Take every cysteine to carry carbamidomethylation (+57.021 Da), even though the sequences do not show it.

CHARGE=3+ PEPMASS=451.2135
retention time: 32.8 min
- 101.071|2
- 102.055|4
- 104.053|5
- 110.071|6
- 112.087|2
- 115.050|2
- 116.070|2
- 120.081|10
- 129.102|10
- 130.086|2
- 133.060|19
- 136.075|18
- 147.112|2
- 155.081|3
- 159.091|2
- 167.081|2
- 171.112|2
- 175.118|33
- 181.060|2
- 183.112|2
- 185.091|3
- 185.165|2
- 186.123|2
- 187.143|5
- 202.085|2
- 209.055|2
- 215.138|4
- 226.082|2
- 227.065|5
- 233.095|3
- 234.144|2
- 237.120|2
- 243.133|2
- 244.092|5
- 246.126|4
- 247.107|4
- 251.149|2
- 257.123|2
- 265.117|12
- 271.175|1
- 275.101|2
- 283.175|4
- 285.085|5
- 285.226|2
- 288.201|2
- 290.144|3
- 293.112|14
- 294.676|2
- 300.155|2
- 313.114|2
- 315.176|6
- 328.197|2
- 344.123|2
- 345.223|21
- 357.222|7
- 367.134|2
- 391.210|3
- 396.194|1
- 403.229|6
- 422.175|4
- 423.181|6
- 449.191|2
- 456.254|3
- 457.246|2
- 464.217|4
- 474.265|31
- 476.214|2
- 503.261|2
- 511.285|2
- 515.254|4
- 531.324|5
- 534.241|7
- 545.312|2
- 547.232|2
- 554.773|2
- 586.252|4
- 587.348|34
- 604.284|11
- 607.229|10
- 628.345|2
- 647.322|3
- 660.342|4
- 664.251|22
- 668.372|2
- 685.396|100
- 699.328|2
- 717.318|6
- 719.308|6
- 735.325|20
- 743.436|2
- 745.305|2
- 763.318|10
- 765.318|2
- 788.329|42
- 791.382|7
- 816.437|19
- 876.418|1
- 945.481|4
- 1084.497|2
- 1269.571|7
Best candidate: DQYEMPGKLDR, very strong, 99%
Modifications: none
Chemical formula: C57H90N16O20S
Calculated mass: 1350.6238 Da
Precursor mass error: -3.8 ppm
Explained intensity: 33%
Backbone bonds with an ion: 9 of 10
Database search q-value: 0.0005
Organism: Mus musculus
Measured neutral mass: 1350.619 Da
Fragment annotation: 101.07 = immonium Q, 102.06 = immonium E, 104.05 = immonium M, 112.09 = immonium R-NH3, 136.08 = immonium Y, 175.12 = y_1, 226.08 = b_2-H2O, 227.07 = b_2-NH3, 244.09 = b_2, 283.18 = int PGK, 290.14 = y_2, 294.68 = y_5^2, 403.23 = y_3, 511.29 = int PGKLD, 531.32 = y_4, 554.77 = y_9^2, 668.37 = y_6-NH3, 685.40 = y_6, 816.44 = y_7, 945.48 = y_8

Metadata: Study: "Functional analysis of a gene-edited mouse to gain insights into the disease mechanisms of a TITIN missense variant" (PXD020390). The sample material stems from Mus musculus. Recorded for this sample: material: heart. Digest: trypsin. MS used: Q Exactive.